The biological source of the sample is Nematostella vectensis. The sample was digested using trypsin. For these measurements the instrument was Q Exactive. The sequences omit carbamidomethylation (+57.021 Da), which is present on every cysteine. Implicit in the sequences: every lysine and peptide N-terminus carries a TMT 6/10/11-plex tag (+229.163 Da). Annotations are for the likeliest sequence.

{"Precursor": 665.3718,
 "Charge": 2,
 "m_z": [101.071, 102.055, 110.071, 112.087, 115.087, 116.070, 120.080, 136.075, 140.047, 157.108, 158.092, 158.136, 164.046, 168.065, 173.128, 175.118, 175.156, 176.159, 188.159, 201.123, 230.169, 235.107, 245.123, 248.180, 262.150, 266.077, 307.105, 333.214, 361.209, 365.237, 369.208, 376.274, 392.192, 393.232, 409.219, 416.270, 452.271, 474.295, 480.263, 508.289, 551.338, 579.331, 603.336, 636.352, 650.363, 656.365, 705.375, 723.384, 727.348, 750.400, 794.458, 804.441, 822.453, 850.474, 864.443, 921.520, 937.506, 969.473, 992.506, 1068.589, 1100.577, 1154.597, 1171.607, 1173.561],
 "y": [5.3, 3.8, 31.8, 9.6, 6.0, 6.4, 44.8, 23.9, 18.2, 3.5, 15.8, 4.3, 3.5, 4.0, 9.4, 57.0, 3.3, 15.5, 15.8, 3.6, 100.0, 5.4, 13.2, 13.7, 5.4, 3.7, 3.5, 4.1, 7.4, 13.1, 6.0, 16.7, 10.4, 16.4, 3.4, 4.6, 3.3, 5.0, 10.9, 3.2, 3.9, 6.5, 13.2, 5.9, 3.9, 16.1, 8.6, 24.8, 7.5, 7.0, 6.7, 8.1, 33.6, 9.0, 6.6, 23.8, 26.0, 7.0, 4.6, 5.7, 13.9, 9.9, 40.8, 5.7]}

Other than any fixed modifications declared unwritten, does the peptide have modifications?
The answer is no.

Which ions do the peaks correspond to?
ion	m/z
y(1) +R	175.118
y(2) +S	262.150
y(3) +F	409.219
y(4) +V	508.289
y(8)	850.474
y(9) +S	937.506
b(1) +Y	393.232
b(2) +S	480.263
b(3) +V	579.331
b(4) +G	636.352
b(5) +S	723.384
b(6) +V	822.453
b(7) +V	921.520
b(8) +F	1068.589
y(1)-H2O	157.108
y(1)-NH3	158.092
y(2)-NH3	245.123
y(3)-NH3	392.192
b(5)-H2O	705.375
b(6)-H2O	804.441
a(1)	365.237
a(2)	452.271
a(3)	551.338
a(6)	794.458
precursor-H2O++	656.365
internal FS	235.107
Imm-R-NH3	112.087
Imm-F	120.080
Imm-Y	136.075
intact tag	230.169

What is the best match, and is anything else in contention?
- YSVGSVVFSR 0.99

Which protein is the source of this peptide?
Uncharacterized protein (NEMVEDRAFT_v1g214960, A7SNH9), residues 1140 to 1149.

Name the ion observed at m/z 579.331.
The peak at m/z 579.331 comes from b(3), that is, the first 3 residues (YSV), charge 1+.

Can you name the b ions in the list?
b1, b2, b3, b4, b5, b6, b7 and b8.

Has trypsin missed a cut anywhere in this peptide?
No.